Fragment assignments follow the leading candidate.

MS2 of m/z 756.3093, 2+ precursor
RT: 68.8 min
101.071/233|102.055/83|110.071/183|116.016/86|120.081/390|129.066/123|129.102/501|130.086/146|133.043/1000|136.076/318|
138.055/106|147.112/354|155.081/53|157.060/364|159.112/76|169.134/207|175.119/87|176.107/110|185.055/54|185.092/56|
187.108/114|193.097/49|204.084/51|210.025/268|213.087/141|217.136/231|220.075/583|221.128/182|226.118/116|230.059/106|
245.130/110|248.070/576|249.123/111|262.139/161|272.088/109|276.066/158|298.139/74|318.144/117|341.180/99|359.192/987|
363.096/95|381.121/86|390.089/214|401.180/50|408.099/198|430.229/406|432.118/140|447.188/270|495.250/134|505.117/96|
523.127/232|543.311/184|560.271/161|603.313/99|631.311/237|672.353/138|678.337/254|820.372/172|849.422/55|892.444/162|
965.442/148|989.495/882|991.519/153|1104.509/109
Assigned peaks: {"102.055": "imm E", "129.102": "y1-18", "130.086": "y1-17", "133.043": "a1", "136.076": "imm Y", "147.112": "y1", "155.081": "internal PG", "185.092": "internal DP-28", "213.087": "internal DP", "220.075": "a2", "230.059": "b2-18", "248.070": "b2", "262.139": "y2", "276.066": "internal C[Carbamidomethyl]D", "318.144": "internal PGY", "341.180": "y3-18", "359.192": "y3", "363.096": "internal SC[Carbamidomethyl]D", "390.089": "b3-18", "408.099": "b3", "430.229": "y4", "447.188": "internal PGYE", "495.250": "y9^2", "505.117": "b4-18", "523.127": "b4", "543.311": "y5", "560.271": "internal PGYEL", "631.311": "internal PGYELA", "672.353": "y6", "892.444": "y8", "989.495": "y9", "1104.509": "y10"}
Candidates:
#1 C[Carbamidomethyl]SC[Carbamidomethyl]DPGYELAPDK (99%)
Modifications: carbamidomethylation on C1 and carbamidomethylation on C3
Chemical formula: C62H94N16O24S2
Calculated mass: 1510.6068 Da
Matched intensity: 66%
Organism: Homo sapiens
Residues the ladder does not order: C1-S2, G6-Y7

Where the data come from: The material is from Homo sapiens. Enzymatic digestion was performed using trypsin. Peptide fragmentation: HCD.